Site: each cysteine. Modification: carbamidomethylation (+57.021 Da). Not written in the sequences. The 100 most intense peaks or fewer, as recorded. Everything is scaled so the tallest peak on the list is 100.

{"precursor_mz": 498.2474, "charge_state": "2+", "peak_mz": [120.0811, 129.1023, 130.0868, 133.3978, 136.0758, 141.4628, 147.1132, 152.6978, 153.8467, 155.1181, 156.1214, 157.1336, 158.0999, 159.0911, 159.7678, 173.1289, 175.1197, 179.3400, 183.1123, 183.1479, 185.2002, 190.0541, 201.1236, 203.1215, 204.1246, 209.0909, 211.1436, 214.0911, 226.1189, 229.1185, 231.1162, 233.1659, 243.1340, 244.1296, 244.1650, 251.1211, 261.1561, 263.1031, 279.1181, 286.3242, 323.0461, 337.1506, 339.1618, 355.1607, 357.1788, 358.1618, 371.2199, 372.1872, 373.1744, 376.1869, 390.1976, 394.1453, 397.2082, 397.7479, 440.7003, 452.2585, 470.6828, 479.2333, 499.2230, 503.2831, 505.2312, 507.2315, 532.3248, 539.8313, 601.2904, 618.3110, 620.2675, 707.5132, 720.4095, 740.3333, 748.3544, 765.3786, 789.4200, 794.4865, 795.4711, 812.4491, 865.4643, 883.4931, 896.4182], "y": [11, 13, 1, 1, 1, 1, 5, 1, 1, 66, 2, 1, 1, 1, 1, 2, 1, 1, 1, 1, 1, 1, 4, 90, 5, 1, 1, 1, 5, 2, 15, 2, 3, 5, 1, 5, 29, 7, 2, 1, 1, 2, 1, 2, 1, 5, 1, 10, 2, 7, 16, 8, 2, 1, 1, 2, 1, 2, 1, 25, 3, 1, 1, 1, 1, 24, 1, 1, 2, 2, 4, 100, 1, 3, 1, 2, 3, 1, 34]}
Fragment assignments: 120.08 = imm. F | 129.10 = y1-H2O | 130.09 = y1-NH3 | 147.11 = y1 | 201.12 = internal-DI-CO | 203.12 = a2 | 204.12 = a2 M+1 | 229.12 = internal-DI | 231.12 = b2 | 243.13 = internal-IE | 244.13 = y2-NH3 | 251.12 = internal-MF-CO | 261.16 = y2 | 263.10 = internal-FD | 279.12 = internal-MF | 357.18 = internal-IEN | 358.16 = internal-DIE | 372.19 = y3-H2O | 373.17 = y3-NH3 | 376.19 = internal-FDI | 390.20 = y3 | 394.15 = internal-MFD | 503.28 = y4 | 505.23 = internal-FDIE | 507.23 = internal-MFDI | 618.31 = y5 | 748.35 = y6-NH3 | 765.38 = y6 | 896.42 = y7
Candidate: VMFDIENK 99%
Modifications: none | Chemical formula: C44H70N10O14S | Monoisotopic mass: 994.4794 Da | Mass error: +0.9 ppm | Bond coverage: 7 of 7 | Species: Trichoplusia ni | Neutral mass: 994.480 Da

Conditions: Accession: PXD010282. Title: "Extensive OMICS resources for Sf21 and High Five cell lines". Species listed for the study: Spodoptera frugiperda and Trichoplusia ni. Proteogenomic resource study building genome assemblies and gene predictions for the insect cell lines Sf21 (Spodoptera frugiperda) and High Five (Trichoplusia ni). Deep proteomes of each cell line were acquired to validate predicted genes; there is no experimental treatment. Digestion of the proteins employed trypsin. Where isotope peaks gave a fragment's charge, it was converted to its singly charged m/z.